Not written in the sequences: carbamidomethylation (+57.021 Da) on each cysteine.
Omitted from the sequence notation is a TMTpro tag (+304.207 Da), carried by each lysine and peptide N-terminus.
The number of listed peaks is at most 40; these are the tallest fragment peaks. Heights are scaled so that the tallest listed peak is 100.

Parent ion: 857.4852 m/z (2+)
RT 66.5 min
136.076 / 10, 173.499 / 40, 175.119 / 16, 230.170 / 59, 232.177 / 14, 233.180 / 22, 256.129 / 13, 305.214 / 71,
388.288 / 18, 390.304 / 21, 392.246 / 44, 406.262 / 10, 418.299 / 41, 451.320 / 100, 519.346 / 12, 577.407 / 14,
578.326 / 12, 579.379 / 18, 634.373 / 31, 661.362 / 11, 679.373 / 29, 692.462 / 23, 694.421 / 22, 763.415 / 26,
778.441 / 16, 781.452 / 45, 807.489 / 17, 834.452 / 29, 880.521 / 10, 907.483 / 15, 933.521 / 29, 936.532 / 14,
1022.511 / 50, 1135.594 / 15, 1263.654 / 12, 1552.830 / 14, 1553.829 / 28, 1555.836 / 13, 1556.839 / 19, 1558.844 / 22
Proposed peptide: SWTVEDLQK (0.99)
PTMs: only the fixed ones | Formula: C65[13C]14H126N14[15N]4O23 | Precursor mass error: -2.1 ppm | Explained intensity: 44% | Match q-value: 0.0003 | Source protein: non-specific serine/threonine protein kinase (Stk4, A0A8I5Y708) | Observed mass: 1712.956 Da
Matched peaks: 305.21 [cleaved tag], 392.25 [b1], 451.32 [y1], 578.33 [b2], 579.38 [y2], 661.36 [b3-H2O], 679.37 [b3], 692.46 [y3], 778.44 [b4], 807.49 [y4], 907.48 [b5], 936.53 [y5], 1022.51 [b6], 1135.59 [b7], 1263.65 [b8]

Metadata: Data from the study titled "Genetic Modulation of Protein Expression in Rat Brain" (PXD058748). Sample origin: Rattus norvegicus. Sample conditions: material: whole brain. Proteolysis: trypsin. Fragmentation by HCD; spectra measured on Orbitrap Fusion.